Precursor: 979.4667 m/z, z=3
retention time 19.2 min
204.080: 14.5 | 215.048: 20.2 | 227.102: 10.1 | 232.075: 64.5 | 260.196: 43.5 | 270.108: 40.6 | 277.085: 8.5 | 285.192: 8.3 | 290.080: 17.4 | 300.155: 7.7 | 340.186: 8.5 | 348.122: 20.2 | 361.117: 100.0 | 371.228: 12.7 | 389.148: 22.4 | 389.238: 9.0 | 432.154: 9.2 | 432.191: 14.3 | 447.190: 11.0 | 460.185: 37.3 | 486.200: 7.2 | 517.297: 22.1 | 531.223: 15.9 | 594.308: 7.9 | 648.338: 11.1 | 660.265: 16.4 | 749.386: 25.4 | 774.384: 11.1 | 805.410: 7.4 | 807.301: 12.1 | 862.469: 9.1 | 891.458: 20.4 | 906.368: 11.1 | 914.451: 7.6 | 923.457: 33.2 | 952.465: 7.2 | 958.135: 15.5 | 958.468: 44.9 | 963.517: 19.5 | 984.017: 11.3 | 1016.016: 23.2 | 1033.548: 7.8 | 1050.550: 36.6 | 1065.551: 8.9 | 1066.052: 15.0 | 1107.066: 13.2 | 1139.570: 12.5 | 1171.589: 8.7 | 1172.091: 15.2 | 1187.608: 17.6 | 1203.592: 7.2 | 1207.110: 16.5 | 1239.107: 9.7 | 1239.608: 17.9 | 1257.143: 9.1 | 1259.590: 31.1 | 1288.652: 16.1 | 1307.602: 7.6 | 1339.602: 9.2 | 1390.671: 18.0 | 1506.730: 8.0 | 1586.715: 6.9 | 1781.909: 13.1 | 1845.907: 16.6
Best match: AC[Carbamidomethyl]EVAEM[Oxidation]VGKPEIAM[Oxidation]THSTITMGAELK
Assignment confidence: secure
Lower-ranked matches: n/a
Modified residues: carbamidomethylation on C2, oxidation on M7 and oxidation on M15
Chemical formula: C122H206N32O43S4
Precursor mass error: -0.6 ppm
Matched intensity: 82%
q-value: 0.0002
Protein match: 5,10-methenyltetrahydromethanopterin hydrogenase (hmd, Q50758)
Position in protein: 25-51
Peak annotations: 260.196 -> y2 +LK, 389.238 -> y3 +E, 517.297 -> y5 +GA, 648.338 -> y6 +M, 749.386 -> y7 +T, 862.469 -> y8 +I, 963.517 -> y9 +T, 1050.550 -> y10 +S, 1187.608 -> y11 +H, 594.308 -> y11 2+, 1288.652 -> y12 +T, 1506.730 -> y14 +AM[Oxidation], 1845.907 -> y17 +PEI, 923.457 -> y17 2+, 1016.016 -> y19 2+ +GK, 1065.551 -> y20 2+ +V, 1203.592 -> y22 2+ +EM[Oxidation], 1239.107 -> y23 2+ +A, 232.075 -> b2 +AC[Carbamidomethyl], 361.117 -> b3 +E, 460.185 -> b4 +V, 531.223 -> b5 +A, 660.265 -> b6 +E, 807.301 -> b7 +M[Oxidation], 906.368 -> b8 +V, 371.228 -> y3-H2O, 1781.909 -> y17-CH4SO, 891.458 -> y17-CH4SO 2+, 914.451 -> y17-H2O 2+, 984.017 -> y19-CH4SO 2+, 1033.548 -> y20-CH4SO 2+, 1171.589 -> y22-CH4SO 2+, 1207.110 -> y23-CH4SO 2+, 204.080 -> a2, 432.191 -> a4, 958.135 -> prec-CH4SO 3+, 227.102 -> int(PE), 277.085 -> int(EM[Oxidation]), 285.192 -> int(VGK), 290.080 -> int(C[Carbamidomethyl]E), 300.155 -> int(EVA), 340.186 -> int(PEI), 348.122 -> int(AEM[Oxidation]), 389.148 -> int(C[Carbamidomethyl]EV), 447.190 -> int(VAEM[Oxidation]), 958.468 -> prec-CH4SO 3+ isotope, 1066.052 -> y20 2+ isotope, 1172.091 -> y22-CH4SO 2+ isotope, 1239.608 -> y23 2+ isotope

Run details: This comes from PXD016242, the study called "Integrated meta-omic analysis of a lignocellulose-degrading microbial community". Conditions of this sample: organism: SEM1b microbial consortium (Ruminiclostridium thermocellum, Coprothermobacter proteolyticus, Methanothermobacter thermautotrophicus and others); material: cells from culture; medium: spruce cellulose medium; time: 13 h. The digesting enzyme was trypsin. Instrument = Q Exactive; fragmentation = HCD.